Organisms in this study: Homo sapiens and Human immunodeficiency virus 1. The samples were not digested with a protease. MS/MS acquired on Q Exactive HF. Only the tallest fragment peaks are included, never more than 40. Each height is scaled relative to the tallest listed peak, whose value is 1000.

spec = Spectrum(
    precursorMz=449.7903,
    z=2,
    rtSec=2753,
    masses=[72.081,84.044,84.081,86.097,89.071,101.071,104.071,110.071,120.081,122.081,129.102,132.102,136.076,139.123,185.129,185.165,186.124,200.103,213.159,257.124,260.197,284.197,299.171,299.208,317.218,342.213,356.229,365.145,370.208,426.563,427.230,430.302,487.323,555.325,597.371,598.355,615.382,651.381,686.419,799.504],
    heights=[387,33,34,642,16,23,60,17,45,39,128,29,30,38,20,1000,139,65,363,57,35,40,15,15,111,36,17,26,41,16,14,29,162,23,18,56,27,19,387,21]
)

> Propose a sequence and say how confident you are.
- VIAQGIGKL | confident, 99%

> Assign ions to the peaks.
132.10	y1
260.20	y2
317.22	y3
430.30	y4
487.32	y5
615.38	y6
686.42	y7
799.50	y8
213.16	b2
284.20	b3
299.21	y3-H2O
598.36	y6-NH3
185.17	a2
185.13	internal IA
186.12	internal GK
200.10	internal AQ
257.12	internal AQG
299.17	internal QGI
356.23	internal GIGK
370.21	internal IAQG
72.08	imm. V
84.04	imm. Q-NH3
84.08	imm. K-NH3
86.10	imm. L/I
101.07	imm. Q

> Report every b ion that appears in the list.
b2 and b3.

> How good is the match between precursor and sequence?
The m/z should be 449.7897 in theory, so the error is +1.4 ppm.

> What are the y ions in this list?
y1, y2, y3, y4, y5, y6, y7 and y8.

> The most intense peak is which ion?
The peak at m/z 185.165 is the ion a2, which here means the first 2 residues (VI), charge 1+, minus CO.